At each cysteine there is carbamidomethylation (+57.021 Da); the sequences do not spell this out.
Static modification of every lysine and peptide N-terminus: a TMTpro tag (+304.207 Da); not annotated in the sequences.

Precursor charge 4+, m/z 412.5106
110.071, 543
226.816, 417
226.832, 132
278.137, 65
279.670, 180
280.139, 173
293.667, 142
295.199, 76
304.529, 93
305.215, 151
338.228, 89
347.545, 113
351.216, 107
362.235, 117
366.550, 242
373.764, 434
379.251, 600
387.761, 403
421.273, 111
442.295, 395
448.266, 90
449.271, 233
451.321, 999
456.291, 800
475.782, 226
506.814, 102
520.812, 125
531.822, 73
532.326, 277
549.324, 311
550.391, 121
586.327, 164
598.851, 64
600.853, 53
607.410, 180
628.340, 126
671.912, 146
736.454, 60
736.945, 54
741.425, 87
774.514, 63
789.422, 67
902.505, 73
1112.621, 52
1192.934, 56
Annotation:
- 110.071: Imm-H
- 304.529: b5^3
- 305.215: tag ion
- 338.228: b3^2
- 347.545: b6^3
- 366.550: b7^3
- 379.251: b4-NH3^2
- 387.761: b4^2
- 451.321: y1
- 456.291: b5^2
- 520.812: b6^2
- 549.324: b7^2
- 550.391: y2
- 598.851: b8^2
- 607.410: y3
- 736.454: y4
- 774.514: b4
Proposed peptide: RLTVHEGVK 99%
PTMs: only the fixed ones | Calculated monoisotopic mass: 1646.0125 Da | Precursor error: +0.5 ppm | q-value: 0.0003 | Observed mass: 1646.013 Da

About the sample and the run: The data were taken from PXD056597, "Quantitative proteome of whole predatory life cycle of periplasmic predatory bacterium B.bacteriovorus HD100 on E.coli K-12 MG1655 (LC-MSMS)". The sample was prepared from Bdellovibrio bacteriovorus HD100. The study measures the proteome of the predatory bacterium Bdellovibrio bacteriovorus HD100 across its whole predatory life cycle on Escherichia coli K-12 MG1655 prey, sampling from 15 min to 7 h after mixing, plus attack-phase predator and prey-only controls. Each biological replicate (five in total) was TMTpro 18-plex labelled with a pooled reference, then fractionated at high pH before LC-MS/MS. Experimental condition: strain: HD100 and K-12 MG1655; material: cell pellet; genotype: wild type; medium: Ca/HEPES buffer. Digest: trypsin. These spectra were measured on Orbitrap Fusion Lumos.